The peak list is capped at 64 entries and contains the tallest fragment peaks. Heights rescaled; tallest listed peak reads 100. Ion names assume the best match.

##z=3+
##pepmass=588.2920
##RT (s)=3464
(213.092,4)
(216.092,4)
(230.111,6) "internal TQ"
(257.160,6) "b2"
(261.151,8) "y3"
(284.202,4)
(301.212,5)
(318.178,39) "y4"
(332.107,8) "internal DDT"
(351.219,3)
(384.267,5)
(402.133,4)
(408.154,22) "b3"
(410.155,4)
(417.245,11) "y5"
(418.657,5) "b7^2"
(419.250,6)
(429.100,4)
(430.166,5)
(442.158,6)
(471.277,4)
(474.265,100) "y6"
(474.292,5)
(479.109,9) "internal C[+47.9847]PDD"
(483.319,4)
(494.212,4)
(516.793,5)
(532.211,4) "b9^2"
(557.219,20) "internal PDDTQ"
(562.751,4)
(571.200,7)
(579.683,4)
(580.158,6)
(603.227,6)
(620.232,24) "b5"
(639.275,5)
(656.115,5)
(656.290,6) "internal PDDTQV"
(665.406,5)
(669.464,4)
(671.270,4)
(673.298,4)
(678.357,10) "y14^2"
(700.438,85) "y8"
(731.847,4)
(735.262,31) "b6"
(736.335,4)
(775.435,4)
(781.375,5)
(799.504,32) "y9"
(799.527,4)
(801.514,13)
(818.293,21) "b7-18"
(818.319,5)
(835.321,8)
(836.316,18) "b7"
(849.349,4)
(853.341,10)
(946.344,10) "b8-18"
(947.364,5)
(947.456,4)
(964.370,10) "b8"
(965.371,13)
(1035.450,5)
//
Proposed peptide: KQC[+47.9847]PDDTQVIIGVGGGK
How sure: highly likely, 90%
Calculated monoisotopic mass: 1761.8567 Da | Precursor mass error: -1.4 ppm | Bond coverage: 11 of 16 | Protein match: Glycerol dehydrogenase 1 (gld1, O13702) | Order not shown by the fragments: K1-Q2, P4-D5, G15-K17

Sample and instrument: The sample was obtained from Schizosaccharomyces pombe 927. Recorded for this sample: material: mitochondria; extract: anti-cMyc immunoprecipitate. Protease for the digest: trypsin. Instrument for these spectra: timsTOF Pro.